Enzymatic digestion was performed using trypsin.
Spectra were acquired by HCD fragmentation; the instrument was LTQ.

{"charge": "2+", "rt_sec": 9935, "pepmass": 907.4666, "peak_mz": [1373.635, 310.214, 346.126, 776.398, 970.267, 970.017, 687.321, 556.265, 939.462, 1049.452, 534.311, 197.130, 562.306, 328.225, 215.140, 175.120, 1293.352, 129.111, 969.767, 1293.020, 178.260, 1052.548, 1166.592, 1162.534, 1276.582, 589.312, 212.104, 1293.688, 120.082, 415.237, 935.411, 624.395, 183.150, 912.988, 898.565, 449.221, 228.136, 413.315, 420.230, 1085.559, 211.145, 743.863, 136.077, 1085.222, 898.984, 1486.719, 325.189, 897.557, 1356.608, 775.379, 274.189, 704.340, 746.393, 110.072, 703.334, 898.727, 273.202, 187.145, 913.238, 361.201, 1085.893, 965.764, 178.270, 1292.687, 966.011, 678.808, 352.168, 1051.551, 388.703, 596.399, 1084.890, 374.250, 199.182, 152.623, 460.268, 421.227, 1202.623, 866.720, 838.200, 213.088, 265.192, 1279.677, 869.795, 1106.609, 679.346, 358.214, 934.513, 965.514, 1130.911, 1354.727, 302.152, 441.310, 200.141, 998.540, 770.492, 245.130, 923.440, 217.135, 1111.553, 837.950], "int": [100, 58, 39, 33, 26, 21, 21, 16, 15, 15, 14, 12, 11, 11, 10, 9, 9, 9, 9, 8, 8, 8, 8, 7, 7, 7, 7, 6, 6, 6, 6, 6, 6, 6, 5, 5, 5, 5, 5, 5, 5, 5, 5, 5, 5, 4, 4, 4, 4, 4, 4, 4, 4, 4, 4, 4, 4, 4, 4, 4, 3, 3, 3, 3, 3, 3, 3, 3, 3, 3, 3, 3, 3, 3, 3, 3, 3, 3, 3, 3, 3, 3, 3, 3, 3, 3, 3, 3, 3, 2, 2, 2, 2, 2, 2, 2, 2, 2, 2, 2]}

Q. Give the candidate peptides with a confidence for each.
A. ITLLPNLNC(cam)ADEVWR
How sure: very high

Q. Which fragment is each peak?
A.
- 1373.635: y11
- 310.214: b3-H2O
- 687.321: y11++
- 1049.452: y8
- 197.130: b2-H2O
- 328.225: b3
- 215.140: b2
- 175.120: y1
- 1162.534: y9
- 1276.582: y10
- 589.312: y4
- 935.411: y7
- 413.315: a4
- 743.863: y12++
- 1486.719: y12
- 325.189: int LPN
- 1356.608: y11-NH3
- 775.379: y6
- 704.340: y5
- 187.145: a2
- 361.201: y2
- 678.808: y11-NH3++
- 460.268: y3
- 441.310: b4

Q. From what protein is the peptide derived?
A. Probable oligopeptide ABC transporter, substrate-binding protein (RHE_PE00041, Q2K036), residues 348 to 362.